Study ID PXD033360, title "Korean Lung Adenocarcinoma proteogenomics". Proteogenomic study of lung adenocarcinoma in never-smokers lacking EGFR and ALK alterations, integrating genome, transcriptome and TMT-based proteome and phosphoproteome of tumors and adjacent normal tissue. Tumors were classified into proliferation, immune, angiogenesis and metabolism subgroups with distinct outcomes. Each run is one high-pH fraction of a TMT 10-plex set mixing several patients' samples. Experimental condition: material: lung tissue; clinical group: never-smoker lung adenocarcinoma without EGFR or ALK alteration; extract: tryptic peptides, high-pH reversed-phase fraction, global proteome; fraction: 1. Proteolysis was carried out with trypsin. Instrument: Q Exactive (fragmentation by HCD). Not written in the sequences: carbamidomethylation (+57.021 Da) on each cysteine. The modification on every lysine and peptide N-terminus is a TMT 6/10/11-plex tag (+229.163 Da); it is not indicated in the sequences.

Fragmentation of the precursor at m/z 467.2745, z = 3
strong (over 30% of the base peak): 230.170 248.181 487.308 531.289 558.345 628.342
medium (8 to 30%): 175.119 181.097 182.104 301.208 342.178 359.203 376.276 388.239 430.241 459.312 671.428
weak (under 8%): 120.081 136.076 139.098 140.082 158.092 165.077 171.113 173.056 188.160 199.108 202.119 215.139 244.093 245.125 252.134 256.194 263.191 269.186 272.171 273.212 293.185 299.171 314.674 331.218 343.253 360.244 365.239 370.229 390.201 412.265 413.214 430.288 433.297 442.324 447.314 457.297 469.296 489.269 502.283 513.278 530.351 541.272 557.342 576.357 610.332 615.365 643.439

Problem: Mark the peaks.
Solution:
- 558.345: b4
- 487.308: b3
- 628.342: y6
- 230.170: tag ion
- 531.289: y5
- 388.239: b2
- 671.428: b5
- 342.178: y3-NH3
- 175.119: y1
- 430.241: y4
- 359.203: y3
- 459.312: a3
- 301.208: b1
- 181.097: internal-TP-H2O
- 171.113: internal-VA
- 610.332: y6-H2O
- 530.351: a4
- 413.214: y4-NH3
- 314.674: y6++
- 245.125: y2-NH3
- 643.439: a5
- 199.108: internal-TP
- 273.212: a1
- 158.092: y1-NH3
- 469.296: b3-H2O
- 360.244: a2
- 370.229: b2-H2O
- 215.139: internal-LT
- 513.278: y5-H2O

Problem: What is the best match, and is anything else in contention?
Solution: ASVALTPTAPSR
Probability correct: 0.99
Alternatives: none

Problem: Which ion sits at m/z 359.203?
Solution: At m/z 359.203 the ion is y3, which denotes the last 3 residues (PSR), charge 1+.